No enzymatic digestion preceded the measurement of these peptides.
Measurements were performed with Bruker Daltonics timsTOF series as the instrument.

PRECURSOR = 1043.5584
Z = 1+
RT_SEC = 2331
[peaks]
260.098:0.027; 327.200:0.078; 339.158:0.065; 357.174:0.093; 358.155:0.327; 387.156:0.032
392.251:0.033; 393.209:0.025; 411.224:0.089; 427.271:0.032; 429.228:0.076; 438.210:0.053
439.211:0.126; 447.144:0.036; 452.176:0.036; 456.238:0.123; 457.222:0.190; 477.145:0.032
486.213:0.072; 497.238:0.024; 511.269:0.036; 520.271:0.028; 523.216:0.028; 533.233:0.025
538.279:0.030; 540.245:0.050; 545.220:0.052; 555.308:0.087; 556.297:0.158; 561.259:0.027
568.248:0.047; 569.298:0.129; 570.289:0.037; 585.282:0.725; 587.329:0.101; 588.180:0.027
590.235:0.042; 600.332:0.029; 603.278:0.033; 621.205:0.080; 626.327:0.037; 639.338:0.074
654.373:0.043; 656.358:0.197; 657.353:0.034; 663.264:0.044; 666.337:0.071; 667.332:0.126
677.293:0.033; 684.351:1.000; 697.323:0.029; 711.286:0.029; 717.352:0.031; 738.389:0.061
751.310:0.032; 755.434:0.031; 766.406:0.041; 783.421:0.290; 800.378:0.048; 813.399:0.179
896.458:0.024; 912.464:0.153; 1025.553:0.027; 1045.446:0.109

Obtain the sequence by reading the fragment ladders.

The precursor's neutral mass is 1042.551 Da, given m/z 1043.5584 and charge 1+.

Take a proton (1.007) as the start and read the b series from the N-terminus:
b 358.155: +357.148 = a gap, left open
b 457.222: +99.067 = V
b 585.282: +128.060 = Q
b 684.351: +99.069 = V
b 783.421: +99.070 = V
b 912.464: +129.043 = E
Mass difference, last b ion to MH+ minus H2O: 113.08 = L/I

Together the steps give {357.148}VQVVEL, with each open stretch written as its mass. Each L may be isoleucine.

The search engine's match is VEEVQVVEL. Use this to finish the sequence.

VEE weighs 357.154, for the gap of 357.148.
Peptide mass: 1042.555 Da (calculated).

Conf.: firm, 99%
Ion assignments: 327.20 int VQV, 339.16 int EVQ-H2O, 357.17 int EVQ, 358.16 b3, 429.23 a4, 439.21 b4-H2O, 456.24 int EVQV, 457.22 b4, 486.21 int EEVQ, 568.25 b5-NH3, 570.29 y5-NH3, 585.28 b5, 587.33 y5, 656.36 a6, 657.35 a6 iso1, 666.34 b6-H2O, 667.33 b6-NH3, 684.35 b6, 766.41 b7-NH3, 783.42 b7, 912.46 b8, 1025.55 prec-H2O